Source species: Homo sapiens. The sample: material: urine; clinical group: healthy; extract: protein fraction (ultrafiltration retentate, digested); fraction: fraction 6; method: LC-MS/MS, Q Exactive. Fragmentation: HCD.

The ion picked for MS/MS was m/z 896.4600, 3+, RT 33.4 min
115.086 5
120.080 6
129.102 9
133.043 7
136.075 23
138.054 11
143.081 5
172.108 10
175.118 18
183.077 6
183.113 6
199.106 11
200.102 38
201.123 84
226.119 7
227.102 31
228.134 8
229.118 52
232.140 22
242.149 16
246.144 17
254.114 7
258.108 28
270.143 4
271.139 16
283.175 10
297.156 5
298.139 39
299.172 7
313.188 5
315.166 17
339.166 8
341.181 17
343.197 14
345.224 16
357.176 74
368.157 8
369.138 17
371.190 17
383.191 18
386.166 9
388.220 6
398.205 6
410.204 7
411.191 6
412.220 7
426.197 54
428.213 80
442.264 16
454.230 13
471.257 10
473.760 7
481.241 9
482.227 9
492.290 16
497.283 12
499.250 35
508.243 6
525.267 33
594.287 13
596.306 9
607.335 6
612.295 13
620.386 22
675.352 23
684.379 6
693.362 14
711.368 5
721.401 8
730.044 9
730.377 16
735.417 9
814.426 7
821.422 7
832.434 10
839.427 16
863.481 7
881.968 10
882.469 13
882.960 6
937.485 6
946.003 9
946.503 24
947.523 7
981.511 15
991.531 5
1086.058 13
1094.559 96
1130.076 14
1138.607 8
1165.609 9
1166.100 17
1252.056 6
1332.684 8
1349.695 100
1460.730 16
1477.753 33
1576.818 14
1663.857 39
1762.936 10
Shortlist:
  DLQAAPEAQVSVQPNFQQDKFLGR as its M+1 isotope	90%
Molecular formula: C118H184N34O38; Matched intensity: 76%; Bond coverage: 21 of 23; Protein: Prostaglandin-H2 D-isomerase (PTGDS, P41222); Protein positions: 19-42
Interpreted peaks: y1 at 175.118, y2 at 232.140, y3 at 345.224, y4 at 492.290, y5 at 620.386, y6 at 735.417, y7 at 863.481, y8 at 991.531, y9 at 1138.607, y11 at 1349.695, y11²⁺ at 675.352, y12 at 1477.753, y13 at 1576.818, y14 at 1663.857, y14²⁺ at 832.434, y15 at 1762.936, y15²⁺ at 881.968, y16²⁺ at 946.003, y17²⁺ at 981.511, y19²⁺ at 1094.559, y20²⁺ at 1130.076, y21²⁺ at 1165.609, b2 at 229.118, b3 at 357.176, b4 at 428.213, b5 at 499.250, b6 at 596.306, y11-NH3 at 1332.684, y12-NH3 at 1460.730, y12-H2O²⁺ at 730.377, y16-NH3²⁺ at 937.485, y19-NH3²⁺ at 1086.058, b3-H2O at 339.166, b4-H2O at 410.204, b4-NH3 at 411.191, b5-H2O at 481.241, b5-NH3 at 482.227, a2 at 201.123, a5 at 471.257, int AA-CO at 115.086, int AA at 143.081, int QA-CO at 172.108, int PE-CO at 199.106, int QA at 200.102, int QP at 226.119, int PE at 227.102, int QV at 228.134, int LQ at 242.149, int QAA at 271.139, int QVS-H2O at 297.156, int APE at 298.139, int AQV at 299.172, int LQA at 313.188, int QVS at 315.166, int SVQP at 412.220, int PEAQ at 426.197, int PEAQV at 525.267, int PEAQVS at 612.295, F immonium at 120.080, y15²⁺ iso1 at 882.469, y16²⁺ iso1 at 946.503